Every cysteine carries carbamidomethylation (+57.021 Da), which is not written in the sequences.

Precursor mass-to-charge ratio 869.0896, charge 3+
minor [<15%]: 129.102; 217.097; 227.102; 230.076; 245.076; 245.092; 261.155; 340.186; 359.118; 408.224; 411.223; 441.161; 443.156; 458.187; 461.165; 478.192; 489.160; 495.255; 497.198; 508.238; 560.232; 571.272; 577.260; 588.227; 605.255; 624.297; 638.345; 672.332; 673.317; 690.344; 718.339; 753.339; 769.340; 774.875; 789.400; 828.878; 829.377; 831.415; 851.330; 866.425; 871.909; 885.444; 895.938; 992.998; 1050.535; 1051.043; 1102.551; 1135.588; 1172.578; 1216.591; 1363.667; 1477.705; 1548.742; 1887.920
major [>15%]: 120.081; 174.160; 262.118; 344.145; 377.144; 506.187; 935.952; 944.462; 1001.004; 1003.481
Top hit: FNDEVLPELANFNVHLEESFNK
Confidence in the match: firm
Monoisotopic mass: 2604.2496 Da
Backbone bonds with an ion: 19 of 21
Source protein: Reticulon-like protein (CAALFM_C404800WA, A0A1D8PM53)
Location: 132-153
Species: Candida albicans
Order not shown by the fragments: F1-N2, N21-K22
Labelled peaks: 261.155: y2; 408.224: y3; 495.255: y4; 624.297: y5; 753.339: y6; 866.425: y7; 1003.481: y8; 1102.551: y9; 1216.591: y10; 1363.667: y11; 1477.705: y12; 1548.742: y13; 774.875: y13 2+; 831.415: y14 2+; 895.938: y15 2+; 1887.920: y16; 944.462: y16 2+; 1001.004: y17 2+; 1050.535: y18 2+; 1172.578: y20 2+; 262.118: b2; 377.144: b3; 506.187: b4; 605.255: b5; 718.339: b6; 129.102: y1-H2O; 935.952: y16-NH3 2+; 245.092: b2-NH3; 489.160: b4-NH3; 588.227: b5-NH3; 478.192: a4; 577.260: a5; 690.344: a6; 227.102: int. PE; 230.076: int. ND; 245.076: int. DE; 340.186: int. LPE; 344.145: int. DEV; 359.118: int. NDE; 411.223: int. PELA; 458.187: int. NDEV; 672.332: int. PELANF; 120.081: imm(F); 1051.043: y18 2+ iso1

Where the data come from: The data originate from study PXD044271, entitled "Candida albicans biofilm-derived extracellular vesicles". Taxonomy: Candida albicans. Proteomic identification of proteins carried by extracellular vesicles isolated from 48-h biofilms of Candida albicans, used to study the vesicles' roles in caspofungin tolerance, biofilm detachment and proteolytic activity. The deposited run covers vesicles from strain SC5314. Conditions of this sample: strain: SC5314; material: biofilm-derived extracellular vesicles; medium: RPMI 1640 with HEPES; time: 48 h biofilm growth. Peptides were produced with trypsin as the protease. Spectra were acquired on Q Exactive HF.